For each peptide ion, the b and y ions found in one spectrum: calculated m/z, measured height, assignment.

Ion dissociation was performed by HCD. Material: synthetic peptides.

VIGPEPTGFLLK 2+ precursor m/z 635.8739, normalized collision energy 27
147.113 7 y1
213.160 39 b2
260.197 5 y2
270.181 12 b3
339.713 1 y6^2
367.234 1 b4
373.281 4 y3
388.239 7 y7^2
452.761 1 y8^2
496.277 4 b5
501.287 50 y9^2
520.349 1 y4
529.798 89 y10^2
577.371 4 y5
586.340 20 y11^2
593.329 1 b6
678.419 3 y6
694.377 1 b7
751.398 1 b8
775.471 86 y7
898.467 1 b9
904.514 11 y8
1001.567 15 y9
1011.551 1 b10
1058.588 100 y10
1124.635 1 b11
1171.672 2 y11

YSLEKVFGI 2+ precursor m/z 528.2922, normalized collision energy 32
132.102 37 y1
189.123 55 y2
251.103 100 b2
282.181 1 y5^2
336.192 27 y3
346.703 2 y6^2
364.187 4 b3
403.245 17 y7^2
435.260 11 y4
493.229 13 b4
563.355 68 y5
621.324 8 b5
692.398 98 y6
720.393 27 b6
805.482 82 y7
867.461 15 b7
892.514 73 y8
924.483 14 b8

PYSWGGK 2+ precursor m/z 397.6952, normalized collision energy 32
147.113 20 y1
204.134 29 y2
261.123 19 b2
261.156 80 y3
348.155 8 b3
447.235 40 y4
534.267 100 y5
697.330 83 y6

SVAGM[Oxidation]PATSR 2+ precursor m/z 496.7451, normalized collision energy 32
175.119 32 y1
187.108 52 b2
258.145 6 b3
262.151 3 y2
266.148 3 y5^2
315.166 7 b4
339.666 4 y6^2
363.199 7 y3
434.236 3 y4
462.202 2 b5
531.289 100 y5
678.324 15 y6
735.345 22 y7
806.383 97 y8

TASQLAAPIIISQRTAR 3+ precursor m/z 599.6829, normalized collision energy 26
173.092 13 b2
175.119 2 y1
260.124 2 b3
388.183 4 b4
501.267 5 b5
529.327 1 y9^2
572.304 1 b6
577.854 26 y10^2
613.372 35 y11^2
643.341 1 b7
648.891 100 y12^2
705.433 70 y13^2
769.462 17 y14^2
812.978 39 y15^2
848.497 2 y16^2
853.478 1 b9

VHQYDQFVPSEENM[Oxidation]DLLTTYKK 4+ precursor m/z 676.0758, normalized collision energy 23
147.113 1 y1
237.135 1 b2
386.175 3 b6^2
459.709 11 b7^2
509.243 8 b8^2
528.257 1 b4
562.275 22 y14^3
595.298 2 y15^3
601.285 1 b10^2
640.366 1 y5
643.283 2 b5
686.345 1 y11^2
750.866 2 y12^2
771.342 11 b6
794.382 2 y13^2
842.909 100 y14^2
852.397 1 b21^3
892.443 5 y15^2
918.410 25 b7
965.977 1 y16^2
1017.479 8 b8
1242.640 1 y10